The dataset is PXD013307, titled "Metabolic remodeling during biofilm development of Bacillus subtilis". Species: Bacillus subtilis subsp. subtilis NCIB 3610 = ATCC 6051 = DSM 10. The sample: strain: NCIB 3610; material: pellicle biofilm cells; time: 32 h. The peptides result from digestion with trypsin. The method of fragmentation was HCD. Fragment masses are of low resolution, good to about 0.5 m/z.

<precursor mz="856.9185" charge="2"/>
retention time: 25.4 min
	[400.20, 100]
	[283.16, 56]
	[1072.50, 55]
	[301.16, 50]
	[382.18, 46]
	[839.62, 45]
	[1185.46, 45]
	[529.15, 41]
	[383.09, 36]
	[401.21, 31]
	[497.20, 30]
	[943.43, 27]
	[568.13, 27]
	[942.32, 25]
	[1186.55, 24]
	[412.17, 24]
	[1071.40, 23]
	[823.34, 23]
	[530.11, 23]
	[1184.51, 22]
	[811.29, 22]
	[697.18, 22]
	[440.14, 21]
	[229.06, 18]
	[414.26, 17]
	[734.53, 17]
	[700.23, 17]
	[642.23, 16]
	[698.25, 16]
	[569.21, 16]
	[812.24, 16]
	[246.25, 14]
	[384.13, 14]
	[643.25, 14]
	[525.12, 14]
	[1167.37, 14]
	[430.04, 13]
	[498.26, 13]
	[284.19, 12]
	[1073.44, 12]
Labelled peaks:
- 229.06: y2-NH3
- 246.25: y2
- 283.16: b3-H2O
- 301.16: b3
- 382.18: b4-H2O
- 400.20: b4
- 401.21: b4 13C
- 440.14: y4
- 497.20: y5
- 498.26: y5 13C
- 529.15: b5
- 568.13: y6
- 642.23: b6
- 697.18: y7
- 811.29: y8
- 942.32: y9
- 1071.40: y10
- 1167.37: y11-NH3
- 1184.51: y11
Peptide: DGKVEIEMNEAGGHVK
Assignment confidence: 99%
Modified residues: none | Theoretical neutral mass: 1711.8199 Da | Error: +1.5 ppm | Share of listed intensity explained: 55% | Bond coverage: 11 of 15 | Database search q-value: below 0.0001 | Neutral mass: 1711.822 Da | Residues the ladder does not order: D1-K3, G13-H14, V15-K16